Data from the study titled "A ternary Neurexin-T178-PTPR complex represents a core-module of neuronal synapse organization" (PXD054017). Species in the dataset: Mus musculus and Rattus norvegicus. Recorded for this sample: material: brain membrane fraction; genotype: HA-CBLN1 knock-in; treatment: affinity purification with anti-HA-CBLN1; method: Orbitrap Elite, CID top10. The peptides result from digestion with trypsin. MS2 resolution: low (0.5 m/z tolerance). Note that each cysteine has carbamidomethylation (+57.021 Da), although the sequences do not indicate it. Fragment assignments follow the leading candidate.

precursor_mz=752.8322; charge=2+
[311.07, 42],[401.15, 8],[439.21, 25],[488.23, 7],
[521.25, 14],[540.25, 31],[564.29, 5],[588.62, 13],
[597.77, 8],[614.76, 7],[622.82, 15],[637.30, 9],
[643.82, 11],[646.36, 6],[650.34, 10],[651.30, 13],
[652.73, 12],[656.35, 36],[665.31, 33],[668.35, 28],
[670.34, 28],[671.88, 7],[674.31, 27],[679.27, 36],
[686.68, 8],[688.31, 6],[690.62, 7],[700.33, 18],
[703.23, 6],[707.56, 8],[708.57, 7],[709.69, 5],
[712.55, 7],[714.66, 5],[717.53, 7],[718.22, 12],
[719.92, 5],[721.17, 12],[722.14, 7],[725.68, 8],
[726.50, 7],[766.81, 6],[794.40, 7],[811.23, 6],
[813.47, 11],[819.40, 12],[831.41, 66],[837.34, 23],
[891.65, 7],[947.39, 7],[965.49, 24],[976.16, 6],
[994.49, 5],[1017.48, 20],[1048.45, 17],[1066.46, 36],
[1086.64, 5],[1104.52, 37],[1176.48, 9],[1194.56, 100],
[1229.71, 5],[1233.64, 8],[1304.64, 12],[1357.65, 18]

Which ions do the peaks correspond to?
y2 +YE = 311.07, y3 +K = 439.21, y4 +T = 540.25, y5 +Q = 668.35, y6 +Y = 831.41, y7 +W = 1017.48, y8 +S = 1104.52, y9 +E = 1233.64, y10 +A = 1304.64, y10 2+ = 652.73, y11 2+ +E = 717.53, b4 = 401.15, b5 +S = 488.23, b6 +W = 674.31, b7 +Y = 837.34, b8 +Q = 965.49, b9 +T = 1066.46, b10 +K = 1194.56, b10 2+ = 597.77, b11 +Y = 1357.65, b11 2+ = 679.27, y5-H2O = 650.34, y5-NH3 = 651.30, y6-H2O = 813.47, y8-H2O = 1086.64, y10-H2O 2+ = 643.82, b6-H2O = 656.35, b7-H2O = 819.40, b8-H2O = 947.39, b9-H2O = 1048.45, b10-H2O = 1176.48, a6 = 646.36

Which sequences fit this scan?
{"AEAESWYQTKYE": "secure, 99%"}

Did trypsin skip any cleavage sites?
Count: 1. Location: after K10.

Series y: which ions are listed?
y2, y3, y4, y5, y6, y7, y8, y9, y10 and y11.

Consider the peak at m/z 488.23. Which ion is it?
At m/z 488.23: b5, corresponding to the first 5 residues (AEAES), charge 1+.